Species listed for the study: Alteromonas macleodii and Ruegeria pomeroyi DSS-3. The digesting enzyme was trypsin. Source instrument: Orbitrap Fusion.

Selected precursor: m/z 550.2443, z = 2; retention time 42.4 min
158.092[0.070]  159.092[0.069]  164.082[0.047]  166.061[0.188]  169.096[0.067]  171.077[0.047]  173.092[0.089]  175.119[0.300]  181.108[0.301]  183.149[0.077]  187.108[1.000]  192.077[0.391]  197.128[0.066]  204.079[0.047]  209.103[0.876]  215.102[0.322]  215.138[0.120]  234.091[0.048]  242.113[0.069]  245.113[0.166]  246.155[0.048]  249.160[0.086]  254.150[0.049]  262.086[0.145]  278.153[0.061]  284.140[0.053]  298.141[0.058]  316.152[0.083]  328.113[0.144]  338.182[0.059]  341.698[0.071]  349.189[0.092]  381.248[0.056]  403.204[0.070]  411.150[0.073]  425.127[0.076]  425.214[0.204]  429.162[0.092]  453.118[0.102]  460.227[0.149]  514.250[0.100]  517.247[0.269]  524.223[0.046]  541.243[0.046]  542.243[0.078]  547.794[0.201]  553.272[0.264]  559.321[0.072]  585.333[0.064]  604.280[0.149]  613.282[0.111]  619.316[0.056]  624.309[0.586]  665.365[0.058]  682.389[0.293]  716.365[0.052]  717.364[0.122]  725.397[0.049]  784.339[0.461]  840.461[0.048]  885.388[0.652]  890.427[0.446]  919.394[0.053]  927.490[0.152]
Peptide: DVTC(cam)AQSYR (secure, 99%)
Calculated mass: 1098.4764 Da
Explained intensity: 39%
Backbone bonds with an ion: 7 of 8
Organism: Ruegeria pomeroyi
Precursor neutral mass: 1098.474 Da
Residues whose order the peaks leave open: D1-V2
Peak labels:
158.092[0.070][y1-NH3]  159.092[0.069][unknown]  164.082[0.047][unknown]  166.061[0.188][unknown]  169.096[0.067][unknown]  171.077[0.047][unknown]  173.092[0.089][unknown]  175.119[0.300][y1]  181.108[0.301][unknown]  183.149[0.077][unknown]  187.108[1.000][a2]  192.077[0.391][unknown]  197.128[0.066][unknown]  204.079[0.047][unknown]  209.103[0.876][unknown]  215.102[0.322][b2]  215.138[0.120][unknown]  234.091[0.048][unknown]  242.113[0.069][unknown]  245.113[0.166][unknown]  246.155[0.048][unknown]  249.160[0.086][unknown]  254.150[0.049][unknown]  262.086[0.145][unknown]  278.153[0.061][unknown]  284.140[0.053][unknown]  298.141[0.058][b3-H2O]  316.152[0.083][b3]  328.113[0.144][unknown]  338.182[0.059][y2]  341.698[0.071][unknown]  349.189[0.092][unknown]  381.248[0.056][unknown]  403.204[0.070][unknown]  411.150[0.073][unknown]  425.127[0.076][unknown]  425.214[0.204][y3]  429.162[0.092][unknown]  453.118[0.102][unknown]  460.227[0.149][unknown]  514.250[0.100][unknown]  517.247[0.269][unknown]  524.223[0.046][unknown]  541.243[0.046][precursor-H2O^2]  542.243[0.078][unknown]  547.794[0.201][unknown]  553.272[0.264][y4]  559.321[0.072][unknown]  585.333[0.064][unknown]  604.280[0.149][unknown]  613.282[0.111][unknown]  619.316[0.056][unknown]  624.309[0.586][y5]  665.365[0.058][unknown]  682.389[0.293][unknown]  716.365[0.052][unknown]  717.364[0.122][unknown]  725.397[0.049][unknown]  784.339[0.461][y6]  840.461[0.048][unknown]  885.388[0.652][y7]  890.427[0.446][unknown]  919.394[0.053][unknown]  927.490[0.152][unknown]